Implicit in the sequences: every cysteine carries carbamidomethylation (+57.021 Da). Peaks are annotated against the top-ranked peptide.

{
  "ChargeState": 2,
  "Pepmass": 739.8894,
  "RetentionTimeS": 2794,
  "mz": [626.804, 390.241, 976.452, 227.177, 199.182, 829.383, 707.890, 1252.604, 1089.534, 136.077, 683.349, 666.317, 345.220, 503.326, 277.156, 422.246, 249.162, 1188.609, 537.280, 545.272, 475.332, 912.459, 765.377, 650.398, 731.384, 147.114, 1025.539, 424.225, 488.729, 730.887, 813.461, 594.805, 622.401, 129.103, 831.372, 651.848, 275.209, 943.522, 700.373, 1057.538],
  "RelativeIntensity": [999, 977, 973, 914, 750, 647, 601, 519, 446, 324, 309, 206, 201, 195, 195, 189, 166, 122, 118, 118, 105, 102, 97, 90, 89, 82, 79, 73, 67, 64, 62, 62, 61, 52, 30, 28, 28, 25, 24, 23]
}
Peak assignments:
m/z 147.114: y1 +K
m/z 275.209: y2 +K
m/z 422.246: y3 +M(+15.99)
m/z 666.317: y5 +ED
m/z 829.383: y6 +Y
m/z 976.452: y7 +F
m/z 488.729: y7(2+)
m/z 1089.534: y8 +L
m/z 545.272: y8(2+)
m/z 1252.604: y9 +Y
m/z 626.804: y9(2+)
m/z 683.349: y10(2+) +L
m/z 227.177: b2 +IL
m/z 390.241: b3 +Y
m/z 503.326: b4 +L
m/z 650.398: b5 +F
m/z 813.461: b6 +Y
m/z 1057.538: b8 +ED
m/z 129.103: y1-H2O
m/z 1025.539: y8-CH4SO
m/z 1188.609: y9-CH4SO
m/z 594.805: y9-CH4SO(2+)
m/z 199.182: a2
m/z 475.332: a4
m/z 622.401: a5
m/z 707.890: precursor-CH4SO(2+)
m/z 730.887: precursor-H2O(2+)
m/z 249.162: LY-CO internal
m/z 277.156: LY internal
m/z 424.225: YLF internal
m/z 136.077: imm Y
m/z 731.384: precursor-H2O(2+) iso1
Best hit: ILYLFYEDM(+15.99)KK (confidence 99%)
Mods: oxidation on M9
Formula: C71H107N13O19S
Calculated monoisotopic mass: 1477.7527 Da
Precursor mass error: +7.8 ppm
Protein: Sulfotransferase 1C4 (SULT1C4, O75897)
Location: 195-205
Protein's organism: Homo sapiens
Measured neutral mass: 1477.764 Da

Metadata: Sample source (organism): Homo sapiens. Peptides were generated by digestion with trypsin. Ion dissociation was performed by HCD.